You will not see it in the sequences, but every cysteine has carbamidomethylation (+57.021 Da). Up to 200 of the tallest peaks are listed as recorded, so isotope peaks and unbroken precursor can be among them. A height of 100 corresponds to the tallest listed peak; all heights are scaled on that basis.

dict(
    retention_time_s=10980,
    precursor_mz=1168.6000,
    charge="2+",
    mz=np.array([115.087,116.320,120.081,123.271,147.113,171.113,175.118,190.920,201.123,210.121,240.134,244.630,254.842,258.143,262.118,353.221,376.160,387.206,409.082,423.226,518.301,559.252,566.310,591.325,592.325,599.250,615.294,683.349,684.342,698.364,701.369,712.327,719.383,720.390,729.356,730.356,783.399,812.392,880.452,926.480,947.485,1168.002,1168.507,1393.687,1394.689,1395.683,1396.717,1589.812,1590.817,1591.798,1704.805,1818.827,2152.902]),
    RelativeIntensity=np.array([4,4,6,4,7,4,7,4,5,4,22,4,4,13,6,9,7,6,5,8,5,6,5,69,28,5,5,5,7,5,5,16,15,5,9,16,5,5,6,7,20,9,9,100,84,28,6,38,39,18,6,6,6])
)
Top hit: GISLFNNPVPYWEVQPATFR via the M+1 peak, 0.90
Elemental formula: C111H159N27O29
Monoisotopic mass: 2334.1797 Da
Share of listed intensity explained: 74%
Bonds covered: 9 of 19
Protein match: Biglycan (BGN, P21810)
Location: 334-353
Taxon: Homo sapiens
Order not fixed by the main ion series: G1-I2, L4-F5, P8-V9, P10-W12, E13-V14, P16-F19
Annotation: 1393.687 (y11), 1394.689 (y11 13C), 591.325 (y5), 1590.817 (y13 13C), 1589.812 (y13), 1395.683 (y11 13C2), 592.325 (y5 13C), 240.134 (b3-18), 947.485 (y8), 730.356 (b7-17 13C), 719.383 (y6), 258.143 (b3), 729.356 (b7-17), 353.221 (b4-18), 376.160 (int FNN), 175.118 (y1), 120.081 (immonium F), 262.118 (int FN), 201.123 (int IS), 720.390 (y6 13C), 701.369 (y6-18), 518.301 (b5), 171.113 (b2)

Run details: Source organism: Homo sapiens. Conditions of this sample: material: prostate tissue, formalin-fixed paraffin-embedded; method: Super-SILAC spike-in standard, SAX fractionation, Q Exactive; extract: whole cell protein extract, FASP digest. Which fragmentation method? HCD.